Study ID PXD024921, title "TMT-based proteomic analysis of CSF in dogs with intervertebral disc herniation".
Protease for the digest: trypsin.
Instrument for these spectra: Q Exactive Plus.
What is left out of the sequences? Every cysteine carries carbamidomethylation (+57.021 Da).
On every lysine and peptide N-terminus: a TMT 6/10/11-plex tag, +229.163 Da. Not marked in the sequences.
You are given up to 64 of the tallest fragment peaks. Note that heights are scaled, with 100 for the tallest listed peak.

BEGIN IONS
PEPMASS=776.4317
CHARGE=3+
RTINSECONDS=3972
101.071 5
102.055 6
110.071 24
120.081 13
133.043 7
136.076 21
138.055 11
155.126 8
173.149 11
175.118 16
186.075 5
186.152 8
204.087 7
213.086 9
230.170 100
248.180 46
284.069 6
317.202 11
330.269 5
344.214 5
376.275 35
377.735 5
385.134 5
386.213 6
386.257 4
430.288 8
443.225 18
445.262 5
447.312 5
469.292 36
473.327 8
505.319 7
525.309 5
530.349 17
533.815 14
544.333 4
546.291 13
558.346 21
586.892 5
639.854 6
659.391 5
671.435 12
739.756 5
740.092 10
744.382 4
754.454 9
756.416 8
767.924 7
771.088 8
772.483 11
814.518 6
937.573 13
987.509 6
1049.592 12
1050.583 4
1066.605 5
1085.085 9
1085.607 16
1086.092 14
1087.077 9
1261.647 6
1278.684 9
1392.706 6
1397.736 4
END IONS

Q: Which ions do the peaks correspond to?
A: y_1 at 175.118; y_3 at 386.213; y_6 at 937.573; y_6^2 at 469.292; y_7 at 1066.605; y_7^2 at 533.815; y_9 at 1278.684; y_9^2 at 639.854; b_1 at 317.202; b_2 at 430.288; b_3 at 558.346; b_4 at 671.435; b_5 at 772.483; b_7 at 1049.592; b_9 at 1261.647; y_7-17^2 at 525.309; b_5-18 at 754.454; a_3 at 530.349; imm. Q at 101.071; imm. E at 102.055; imm. Y at 136.076; tag ion at 230.170

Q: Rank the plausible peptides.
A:
- SIQITYNPDEPPKPNR, near certain

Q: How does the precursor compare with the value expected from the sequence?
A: theoretical_mz=776.4302; error=+2.0 ppm.